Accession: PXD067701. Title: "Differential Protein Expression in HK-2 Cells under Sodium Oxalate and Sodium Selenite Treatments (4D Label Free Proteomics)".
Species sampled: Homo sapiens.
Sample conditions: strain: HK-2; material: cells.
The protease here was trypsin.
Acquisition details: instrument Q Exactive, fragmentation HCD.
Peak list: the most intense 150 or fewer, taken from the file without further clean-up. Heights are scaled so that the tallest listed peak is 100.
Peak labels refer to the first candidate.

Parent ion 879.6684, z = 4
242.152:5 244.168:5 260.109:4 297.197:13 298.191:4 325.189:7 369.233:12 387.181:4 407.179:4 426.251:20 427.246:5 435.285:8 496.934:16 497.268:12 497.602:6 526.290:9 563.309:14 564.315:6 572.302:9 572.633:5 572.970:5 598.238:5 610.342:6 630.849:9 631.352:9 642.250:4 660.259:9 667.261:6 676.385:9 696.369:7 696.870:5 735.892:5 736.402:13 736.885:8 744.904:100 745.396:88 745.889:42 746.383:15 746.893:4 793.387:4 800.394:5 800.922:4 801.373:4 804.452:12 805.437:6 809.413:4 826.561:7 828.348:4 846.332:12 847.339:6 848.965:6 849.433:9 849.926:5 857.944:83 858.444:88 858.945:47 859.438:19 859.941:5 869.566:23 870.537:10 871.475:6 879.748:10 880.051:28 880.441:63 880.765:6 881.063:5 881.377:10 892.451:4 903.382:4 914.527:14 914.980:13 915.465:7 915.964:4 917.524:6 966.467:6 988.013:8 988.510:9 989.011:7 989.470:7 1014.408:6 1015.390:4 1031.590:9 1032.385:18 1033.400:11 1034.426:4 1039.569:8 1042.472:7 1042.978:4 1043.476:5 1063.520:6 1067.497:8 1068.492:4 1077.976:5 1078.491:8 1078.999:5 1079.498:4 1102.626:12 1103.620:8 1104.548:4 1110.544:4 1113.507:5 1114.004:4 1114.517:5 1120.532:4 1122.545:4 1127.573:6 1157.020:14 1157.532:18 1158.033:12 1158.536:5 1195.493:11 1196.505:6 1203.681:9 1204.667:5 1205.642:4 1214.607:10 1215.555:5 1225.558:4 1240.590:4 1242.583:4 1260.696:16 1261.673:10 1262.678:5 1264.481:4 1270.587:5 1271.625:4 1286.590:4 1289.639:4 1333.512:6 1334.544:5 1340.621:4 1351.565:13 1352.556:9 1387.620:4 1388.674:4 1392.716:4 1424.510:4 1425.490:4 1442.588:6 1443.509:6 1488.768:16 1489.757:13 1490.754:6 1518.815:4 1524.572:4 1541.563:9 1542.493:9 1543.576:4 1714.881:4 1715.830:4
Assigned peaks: 369.233: y3+ +PPR; 426.251: y4+ +G; 563.309: y5+ +H; 676.385: y6+ +L; 804.452: y7+ +Q; 917.524: y8+ +I; 1031.590: y9+ +N; 1102.626: y10+ +A; 1203.681: y11+ +T; 1260.696: y12+ +G; 630.849: y12++; 696.369: y13++ +M; 1488.768: y14+ +P; 744.904: y14++; 496.934: y14+++; 809.413: y15++ +E; 1714.881: y16+ +P; 857.944: y16++; 572.302: y16+++; 988.013: y18++ +FL; 745.396: y20+++ +C(cam)V; 660.259: b6+; 846.332: b7+ +W; 1032.385: b9+ +GE; 1541.563: b13+; 735.892: y14-H2O++; 800.394: y15-H2O++; 849.433: y16-NH3++; 642.250: b6-H2O+; 1015.390: b9-NH3+; 1264.481: b11-H2O+; 1424.510: b12-H2O+; 1425.490: b12-NH3+; 1524.572: b13-NH3+; 242.152: int(IQ); 260.109: int(C(cam)V); 407.179: int(C(cam)VF); 497.268: y14+++ M+1; 497.602: y14+++ M+2; 564.315: y5+ M+1; 572.633: y16+++ M+1; 572.970: y16+++ M+2; 631.352: y12++ M+1; 696.870: y13++ M+1; 847.339: b7+ M+1; 858.444: y16++ M+1; 858.945: y16++ M+2; 988.510: y18++ M+1; 989.011: y18++ M+2; 1103.620: y10+ M+1
Proposed sequence: VDSDDQWGEYSC(cam)VFLPEPMGTANIQLHGPPR (99%)
PTMs: carbamidomethylation on C12
Share of listed intensity explained: 50%
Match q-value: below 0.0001
Measured neutral mass: 3514.644 Da